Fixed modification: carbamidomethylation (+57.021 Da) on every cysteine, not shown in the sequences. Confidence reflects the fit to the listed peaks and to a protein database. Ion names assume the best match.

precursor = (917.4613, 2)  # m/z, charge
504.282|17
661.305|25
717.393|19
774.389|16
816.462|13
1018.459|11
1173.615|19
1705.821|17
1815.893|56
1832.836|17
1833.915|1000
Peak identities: 504.282 is y4, 717.393 is y6, 816.462 is y7, 1173.615 is y10, 661.305 is b6, 774.389 is b7, 1018.459 is b9, 1833.915 is precursor
Assignment: [-17.0265]-QGINQHLEDVNVDNKK (probable, 90%)
Molecular formula: C77H124N24O28
Precursor error: +3.5 ppm
Matched intensity: 93%
Bonds covered: 5 of 15
Measured neutral mass: 1832.908 Da

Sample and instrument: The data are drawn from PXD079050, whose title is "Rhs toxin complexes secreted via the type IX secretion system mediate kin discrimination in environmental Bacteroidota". Organism: Chryseobacterium nematophagum. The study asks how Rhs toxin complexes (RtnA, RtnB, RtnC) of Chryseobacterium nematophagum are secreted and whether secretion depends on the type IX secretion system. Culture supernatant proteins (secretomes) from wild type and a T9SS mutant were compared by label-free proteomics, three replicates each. Digestion enzyme: trypsin. Mass spectrometer: timsTOF HT.